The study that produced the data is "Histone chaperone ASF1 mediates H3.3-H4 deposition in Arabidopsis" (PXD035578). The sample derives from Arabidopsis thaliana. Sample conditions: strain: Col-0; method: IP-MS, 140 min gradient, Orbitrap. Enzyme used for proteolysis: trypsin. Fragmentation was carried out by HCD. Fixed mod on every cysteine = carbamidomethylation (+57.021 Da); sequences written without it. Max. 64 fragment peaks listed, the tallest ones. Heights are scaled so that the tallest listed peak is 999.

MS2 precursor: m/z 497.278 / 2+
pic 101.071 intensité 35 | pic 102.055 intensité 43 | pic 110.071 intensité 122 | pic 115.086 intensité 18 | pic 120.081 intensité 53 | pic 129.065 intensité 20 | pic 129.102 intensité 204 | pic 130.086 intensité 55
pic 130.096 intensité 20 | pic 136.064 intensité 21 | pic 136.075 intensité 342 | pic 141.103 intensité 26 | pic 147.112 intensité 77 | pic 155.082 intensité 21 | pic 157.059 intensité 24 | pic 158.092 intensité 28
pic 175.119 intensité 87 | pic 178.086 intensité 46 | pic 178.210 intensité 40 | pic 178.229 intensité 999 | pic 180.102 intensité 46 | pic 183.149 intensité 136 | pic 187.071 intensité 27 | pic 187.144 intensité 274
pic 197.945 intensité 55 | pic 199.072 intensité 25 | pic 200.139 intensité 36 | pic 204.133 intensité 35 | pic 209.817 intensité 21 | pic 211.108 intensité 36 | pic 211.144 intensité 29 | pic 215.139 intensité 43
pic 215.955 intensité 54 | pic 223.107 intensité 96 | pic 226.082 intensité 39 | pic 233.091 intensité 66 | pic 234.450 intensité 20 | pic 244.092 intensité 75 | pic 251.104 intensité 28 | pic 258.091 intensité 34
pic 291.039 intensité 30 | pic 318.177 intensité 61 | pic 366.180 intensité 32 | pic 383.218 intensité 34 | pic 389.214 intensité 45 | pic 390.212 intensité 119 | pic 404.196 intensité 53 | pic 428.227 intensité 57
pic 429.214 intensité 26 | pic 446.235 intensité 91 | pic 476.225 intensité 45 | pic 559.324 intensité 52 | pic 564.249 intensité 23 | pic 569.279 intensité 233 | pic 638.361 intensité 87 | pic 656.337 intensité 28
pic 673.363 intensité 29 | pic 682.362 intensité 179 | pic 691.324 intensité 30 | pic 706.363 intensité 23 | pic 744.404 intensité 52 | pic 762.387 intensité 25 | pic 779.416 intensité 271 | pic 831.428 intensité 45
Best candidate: TIPLGEHAR, 0.70; or TIPIGEHAR, 0.30
Mass alone cannot separate the I and L versions.
Neutral mass: 992.541 Da
Fragment assignments (first sequence): 102.055 [imm(E)]; 110.071 [imm(H)]; 158.092 [y1-NH3]; 175.119 [y1]; 187.144 [a2]; 215.139 [b2]; 383.218 [y3]; 390.212 [y7++]; 569.279 [y5]; 682.362 [y6]; 762.387 [y7-NH3]; 779.416 [y7]